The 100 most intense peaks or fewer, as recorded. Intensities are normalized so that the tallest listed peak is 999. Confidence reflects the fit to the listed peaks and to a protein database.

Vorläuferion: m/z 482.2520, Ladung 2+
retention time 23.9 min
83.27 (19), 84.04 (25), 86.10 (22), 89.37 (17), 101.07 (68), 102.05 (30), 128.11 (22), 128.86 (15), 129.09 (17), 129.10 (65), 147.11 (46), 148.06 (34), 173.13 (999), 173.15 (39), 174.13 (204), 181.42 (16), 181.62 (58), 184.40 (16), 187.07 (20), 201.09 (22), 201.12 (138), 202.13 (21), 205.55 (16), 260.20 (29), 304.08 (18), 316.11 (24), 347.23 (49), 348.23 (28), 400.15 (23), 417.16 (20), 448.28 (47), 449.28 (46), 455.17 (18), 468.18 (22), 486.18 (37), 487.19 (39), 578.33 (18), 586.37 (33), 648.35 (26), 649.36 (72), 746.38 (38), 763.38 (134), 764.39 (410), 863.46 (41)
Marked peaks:
  84.04 imm(E-H2O)
  86.10 imm(L/I)
  102.05 imm(E)
  129.10 y1-H2O
  147.11 y1
  173.13 a2
  174.13 a2 iso1
  187.07 int DA
  201.09 int AE
  201.12 b2
  202.13 b2 iso1
  260.20 y2
  316.11 int DAE
  347.23 y3
  417.16 int DAET
  448.28 y4
  648.35 y6
  763.38 y7
Candidates, best first:
  TVDAETSLK, high, 99%
Modifications: none; Theoretical neutral mass: 962.4920 Da; Explained intensity: 62%; Bond coverage: 6 of 8; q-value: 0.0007; Observed mass: 962.489 Da; Peptide ends: one end was not made by the enzyme; Residues whose order the peaks leave open: T1-V2, A4-E5

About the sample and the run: Derived from Arabidopsis thaliana. Conditions of this sample: genotype: DCS2 overexpression (YFP tag); treatment: immunoprecipitation bait DCS2 (YFP tag). The enzyme used for digestion was trypsin. Measured on Orbitrap Fusion (HCD).